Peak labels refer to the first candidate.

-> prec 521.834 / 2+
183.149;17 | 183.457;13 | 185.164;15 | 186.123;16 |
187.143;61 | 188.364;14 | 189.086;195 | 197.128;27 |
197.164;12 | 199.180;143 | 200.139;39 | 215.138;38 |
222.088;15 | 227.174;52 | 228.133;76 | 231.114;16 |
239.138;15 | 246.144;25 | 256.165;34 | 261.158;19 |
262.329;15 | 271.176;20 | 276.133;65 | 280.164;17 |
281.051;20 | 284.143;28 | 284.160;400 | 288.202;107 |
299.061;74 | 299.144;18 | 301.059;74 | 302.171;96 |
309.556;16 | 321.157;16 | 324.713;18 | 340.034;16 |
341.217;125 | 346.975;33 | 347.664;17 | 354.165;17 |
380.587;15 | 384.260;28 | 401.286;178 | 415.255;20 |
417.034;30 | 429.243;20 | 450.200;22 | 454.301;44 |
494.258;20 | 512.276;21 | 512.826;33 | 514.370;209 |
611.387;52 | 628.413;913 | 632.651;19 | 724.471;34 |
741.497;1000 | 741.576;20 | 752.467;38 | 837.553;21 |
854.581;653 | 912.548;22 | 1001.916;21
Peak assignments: {"288.202": "y2", "401.286": "y3", "514.370": "y4", "628.413": "y5", "741.497": "y6", "854.581": "y7", "189.086": "b2", "302.171": "b3", "415.255": "b4", "271.176": "y2-NH3", "384.260": "y3-NH3", "611.387": "y5-NH3", "724.471": "y6-NH3", "837.553": "y7-NH3", "284.160": "b3-H2O", "512.276": "b5-NH3", "512.826": "precursor-H2O++", "187.143": "internal TL-CO", "197.128": "internal TL-H2O", "199.180": "internal LL-CO", "200.139": "internal LN-CO", "215.138": "internal TL", "227.174": "internal LL", "228.133": "internal LN", "341.217": "internal LLN", "454.301": "internal LLNL"}
Proposed peptides:
1) STLLNLLLR, probability 0.99
PTMs: none
Molecular formula: C47H87N13O13
Monoisotopic mass: 1041.6546 Da
Explained intensity: 84%
Backbone bonds with an ion: 6 of 8
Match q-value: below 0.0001
Protein match: ABC transporter, ATP-binding protein CydD (cydD, Q8KBG6)
Observed mass: 1041.653 Da

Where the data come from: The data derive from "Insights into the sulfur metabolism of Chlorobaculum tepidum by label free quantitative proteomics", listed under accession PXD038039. Sample origin: Chlorobaculum tepidum TLS. Protein cleavage by trypsin. The fragmentation method was HCD.